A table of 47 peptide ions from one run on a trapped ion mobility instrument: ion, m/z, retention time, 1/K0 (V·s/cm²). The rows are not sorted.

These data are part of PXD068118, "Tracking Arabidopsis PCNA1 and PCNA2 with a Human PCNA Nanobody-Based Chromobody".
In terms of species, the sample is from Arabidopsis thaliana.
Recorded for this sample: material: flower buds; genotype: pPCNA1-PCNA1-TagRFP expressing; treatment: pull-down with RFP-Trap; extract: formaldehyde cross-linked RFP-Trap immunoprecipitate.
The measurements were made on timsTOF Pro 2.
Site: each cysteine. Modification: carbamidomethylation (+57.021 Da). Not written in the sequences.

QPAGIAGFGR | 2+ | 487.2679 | 27.0 min | 0.828
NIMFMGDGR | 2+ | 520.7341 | 39.7 min | 0.828
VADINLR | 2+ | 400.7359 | 22.5 min | 0.781
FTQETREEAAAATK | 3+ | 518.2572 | 12.2 min | 0.797
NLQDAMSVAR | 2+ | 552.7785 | 26.8 min | 0.859
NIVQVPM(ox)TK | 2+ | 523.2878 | 23.5 min | 0.843
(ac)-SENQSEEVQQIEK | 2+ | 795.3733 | 20.7 min | 1.028
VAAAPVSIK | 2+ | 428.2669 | 21.5 min | 0.763
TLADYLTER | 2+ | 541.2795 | 40.3 min | 0.874
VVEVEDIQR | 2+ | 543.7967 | 21.7 min | 0.854
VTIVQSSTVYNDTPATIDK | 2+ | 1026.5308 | 40.6 min | 1.200
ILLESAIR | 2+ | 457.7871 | 40.8 min | 0.826
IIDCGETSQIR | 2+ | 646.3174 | 18.1 min | 0.925
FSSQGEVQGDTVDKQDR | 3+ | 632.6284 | 13.1 min | 0.825
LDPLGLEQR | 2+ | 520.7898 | 39.2 min | 0.852
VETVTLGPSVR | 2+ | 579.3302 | 30.3 min | 0.898
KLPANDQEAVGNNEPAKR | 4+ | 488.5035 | 12.2 min | 0.826
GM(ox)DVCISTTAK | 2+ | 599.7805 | 16.1 min | 0.903
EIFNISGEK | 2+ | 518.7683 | 34.5 min | 0.849
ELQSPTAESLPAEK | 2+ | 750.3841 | 25.8 min | 1.005
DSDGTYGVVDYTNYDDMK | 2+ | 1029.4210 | 42.3 min | 1.176
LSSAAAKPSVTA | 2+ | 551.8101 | 15.4 min | 0.860
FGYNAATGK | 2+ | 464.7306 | 15.8 min | 0.785
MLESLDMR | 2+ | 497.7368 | 34.1 min | 0.833
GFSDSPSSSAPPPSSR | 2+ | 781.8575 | 14.4 min | 0.985
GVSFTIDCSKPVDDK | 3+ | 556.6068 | 31.6 min | 0.822
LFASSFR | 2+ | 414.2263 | 31.3 min | 0.787
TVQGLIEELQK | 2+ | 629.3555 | 55.9 min | 0.936
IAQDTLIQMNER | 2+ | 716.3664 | 34.9 min | 1.008
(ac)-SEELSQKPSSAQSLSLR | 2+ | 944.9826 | 33.7 min | 1.168
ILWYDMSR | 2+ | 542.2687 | 50.8 min | 0.905
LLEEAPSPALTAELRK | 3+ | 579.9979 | 44.4 min | 0.860
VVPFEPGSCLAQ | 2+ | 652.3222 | 49.9 min | 0.937
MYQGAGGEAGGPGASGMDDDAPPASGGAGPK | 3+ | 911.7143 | 22.0 min | 0.942
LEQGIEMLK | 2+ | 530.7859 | 35.8 min | 0.863
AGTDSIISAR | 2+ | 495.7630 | 20.0 min | 0.826
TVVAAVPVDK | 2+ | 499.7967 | 24.4 min | 0.819
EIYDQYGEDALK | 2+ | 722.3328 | 32.0 min | 0.979
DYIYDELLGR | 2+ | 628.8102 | 62.9 min | 0.941
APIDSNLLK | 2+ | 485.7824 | 33.3 min | 0.830
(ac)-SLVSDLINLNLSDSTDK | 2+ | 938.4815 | 79.3 min | 1.153
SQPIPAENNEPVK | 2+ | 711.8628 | 17.2 min | 0.961
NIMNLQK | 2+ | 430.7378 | 23.2 min | 0.770
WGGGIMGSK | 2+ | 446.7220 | 26.6 min | 0.782
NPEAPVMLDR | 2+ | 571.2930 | 29.0 min | 0.886
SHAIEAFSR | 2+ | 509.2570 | 16.5 min | 0.846
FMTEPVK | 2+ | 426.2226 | 20.0 min | 0.772